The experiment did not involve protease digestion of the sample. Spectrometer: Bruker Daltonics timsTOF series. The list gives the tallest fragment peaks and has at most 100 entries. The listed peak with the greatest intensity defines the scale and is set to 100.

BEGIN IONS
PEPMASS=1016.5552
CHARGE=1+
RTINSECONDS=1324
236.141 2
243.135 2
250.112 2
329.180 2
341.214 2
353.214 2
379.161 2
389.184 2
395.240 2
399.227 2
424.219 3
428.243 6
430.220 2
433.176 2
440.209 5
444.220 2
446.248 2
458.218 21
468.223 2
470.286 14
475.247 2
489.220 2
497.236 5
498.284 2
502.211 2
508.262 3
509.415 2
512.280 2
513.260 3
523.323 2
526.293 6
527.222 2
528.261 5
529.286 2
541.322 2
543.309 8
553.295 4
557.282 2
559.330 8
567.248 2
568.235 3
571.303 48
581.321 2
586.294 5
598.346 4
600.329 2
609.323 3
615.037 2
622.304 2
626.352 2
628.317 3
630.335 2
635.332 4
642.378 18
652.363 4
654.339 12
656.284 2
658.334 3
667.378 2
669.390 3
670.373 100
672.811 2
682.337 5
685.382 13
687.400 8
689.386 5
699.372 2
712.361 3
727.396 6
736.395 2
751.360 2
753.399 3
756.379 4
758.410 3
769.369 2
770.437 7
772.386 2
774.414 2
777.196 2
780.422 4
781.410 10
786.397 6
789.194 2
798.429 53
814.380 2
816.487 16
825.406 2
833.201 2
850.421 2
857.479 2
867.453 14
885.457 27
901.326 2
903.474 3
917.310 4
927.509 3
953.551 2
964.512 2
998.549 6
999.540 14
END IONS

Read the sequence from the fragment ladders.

The uncharged mass of the precursor at m/z 1016.5552 (1+) is 1015.548 Da.

y fragments, read from the C-terminus, starting with one water and one proton (19.018):
y? 446.248: +427.230 = an unassigned stretch
y? 559.330: +113.082 = L/I
y? 816.487: +257.157 = maybe E + K, or R + T; order not shown
End of the y ladder to MH+: 200.07 = maybe A + E, or C + P; order not shown

Here is the b series, read from the N-terminus and starting from a proton (1.007):
b? 329.180: +328.173 = an unassigned stretch
b? 458.218: +129.038 = E
b? 571.303: +113.085 = L/I
b? 670.373: +99.070 = V
b? 798.429: +128.056 = Q
b? 885.457: +87.028 = S
Between the last b ion and the whole peptide (MH+ - H2O): 113.09 = L/I

From b 329.180, y 816.487 and the neutral mass: 128.10 = K

These singly charged ions give only part of the sequence: <200.07>KELVQSL. L stands for leucine or isoleucine, which have the same mass.

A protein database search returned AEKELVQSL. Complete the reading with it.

200.07 = AE (calculated 200.080)
Total: 1015.555 Da calculated, 1015.548 Da from the precursor.

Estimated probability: 0.99
Peak assignments:
243.135 EL internal
329.180 b_3
341.214 LVQ internal
428.243 y_4-18
430.220 a_4
440.209 b_4-18
446.248 y_4
458.218 b_4
470.286 KELV internal
541.322 y_5-18
543.309 a_5
553.295 b_5-18
559.330 y_5
571.303 b_5
642.378 a_6
652.363 b_6-18
670.373 b_6
770.437 a_7
780.422 b_7-18
781.410 b_7-17
798.429 b_7
816.487 y_7
867.453 b_8-18
885.457 b_8
927.509 y_8-18
998.549 parent-18
999.540 parent-17